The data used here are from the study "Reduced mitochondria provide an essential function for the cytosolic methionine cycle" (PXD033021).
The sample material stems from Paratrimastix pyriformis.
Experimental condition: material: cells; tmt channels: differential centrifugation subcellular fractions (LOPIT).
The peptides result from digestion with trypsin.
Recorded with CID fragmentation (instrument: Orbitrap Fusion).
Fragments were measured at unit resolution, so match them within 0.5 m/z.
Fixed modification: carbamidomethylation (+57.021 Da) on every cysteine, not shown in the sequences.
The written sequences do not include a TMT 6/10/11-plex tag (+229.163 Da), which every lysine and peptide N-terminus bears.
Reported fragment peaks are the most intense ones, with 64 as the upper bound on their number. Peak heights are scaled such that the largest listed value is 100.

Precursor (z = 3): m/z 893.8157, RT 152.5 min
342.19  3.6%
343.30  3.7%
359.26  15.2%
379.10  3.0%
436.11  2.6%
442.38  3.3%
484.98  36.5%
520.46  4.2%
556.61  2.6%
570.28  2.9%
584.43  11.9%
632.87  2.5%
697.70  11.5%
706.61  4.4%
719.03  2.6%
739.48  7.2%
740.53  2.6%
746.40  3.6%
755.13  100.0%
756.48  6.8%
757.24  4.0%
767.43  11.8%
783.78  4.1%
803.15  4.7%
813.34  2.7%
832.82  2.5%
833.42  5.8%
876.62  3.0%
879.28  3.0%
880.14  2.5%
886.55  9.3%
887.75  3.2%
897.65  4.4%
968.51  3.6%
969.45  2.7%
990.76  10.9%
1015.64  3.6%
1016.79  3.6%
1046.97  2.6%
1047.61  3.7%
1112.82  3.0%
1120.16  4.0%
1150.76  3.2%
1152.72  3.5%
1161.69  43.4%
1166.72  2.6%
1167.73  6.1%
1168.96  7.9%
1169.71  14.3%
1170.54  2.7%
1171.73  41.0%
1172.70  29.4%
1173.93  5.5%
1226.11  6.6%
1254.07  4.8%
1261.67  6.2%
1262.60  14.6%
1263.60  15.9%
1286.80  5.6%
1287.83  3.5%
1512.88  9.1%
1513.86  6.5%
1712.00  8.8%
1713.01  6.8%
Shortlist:
- IVTGRPDAQPEDGVEWILDLAR	secure, 99%
Modified residues: only the fixed ones; Formula: C116[13C]4H192N31[15N]O37; Calculated mass: 2678.4231 Da; Taxon: Paratrimastix pyriformis; Observed mass: 2678.425 Da
Identified fragments: b1+ at 343.30; y3+ at 359.26; b2+ at 442.38; b7++ at 484.98; b8++ at 520.46; b9++ at 584.43; b11++ at 697.70; b5-NH3+ at 739.48; b5-NH3+ iso1 at 740.53; b12++ at 755.13; b5+ at 756.48; y7+ at 886.55; y7+ iso1 at 887.75; b15++ at 897.65; b7+ at 968.51; b7+ iso1 at 969.45; b16++ at 990.76; y8+ at 1015.64; b9-NH3+ at 1150.76; b9+ at 1167.73; y10+ at 1171.73; y10+ iso1 at 1172.70; y11+ at 1286.80; y11+ iso1 at 1287.83; y13+ at 1512.88; y13+ iso1 at 1513.86; y15+ at 1712.00; y15+ iso1 at 1713.01